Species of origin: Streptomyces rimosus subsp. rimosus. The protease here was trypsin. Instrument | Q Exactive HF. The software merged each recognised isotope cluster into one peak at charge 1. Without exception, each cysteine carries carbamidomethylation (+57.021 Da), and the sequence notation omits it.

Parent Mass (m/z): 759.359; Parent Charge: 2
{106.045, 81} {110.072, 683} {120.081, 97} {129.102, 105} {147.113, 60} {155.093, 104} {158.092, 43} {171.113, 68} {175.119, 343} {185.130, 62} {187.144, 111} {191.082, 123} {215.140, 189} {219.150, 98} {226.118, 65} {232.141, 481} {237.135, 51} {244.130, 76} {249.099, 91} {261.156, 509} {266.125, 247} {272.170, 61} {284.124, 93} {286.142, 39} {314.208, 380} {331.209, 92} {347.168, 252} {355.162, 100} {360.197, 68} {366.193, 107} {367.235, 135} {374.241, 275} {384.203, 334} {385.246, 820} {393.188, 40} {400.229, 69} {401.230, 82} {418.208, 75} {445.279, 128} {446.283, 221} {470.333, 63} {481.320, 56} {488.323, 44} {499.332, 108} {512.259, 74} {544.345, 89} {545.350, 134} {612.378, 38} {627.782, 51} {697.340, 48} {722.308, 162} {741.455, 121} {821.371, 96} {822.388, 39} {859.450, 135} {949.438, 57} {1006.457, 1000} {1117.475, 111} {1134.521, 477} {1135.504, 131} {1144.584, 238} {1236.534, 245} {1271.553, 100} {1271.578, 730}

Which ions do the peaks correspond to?
imm(H) 110.072
imm(F) 120.081
y(1)-NH3 158.092
y(1) 175.119
a(2) 219.150
internal VH 237.135
internal HQ 266.125
y(3) 360.197
b(3)-H2O 366.193
b(3) 384.203
b(4) 512.259
y(11)-NH3 2+ 627.782
b(6) 697.340
y(6) 722.308
y(7) 821.371
y(8) 949.438
y(9) 1006.457
y(10)-NH3 1117.475
y(10) 1134.521
y(11) 1271.578

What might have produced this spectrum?
FVHQGQVCMAANR
P(correct): 99%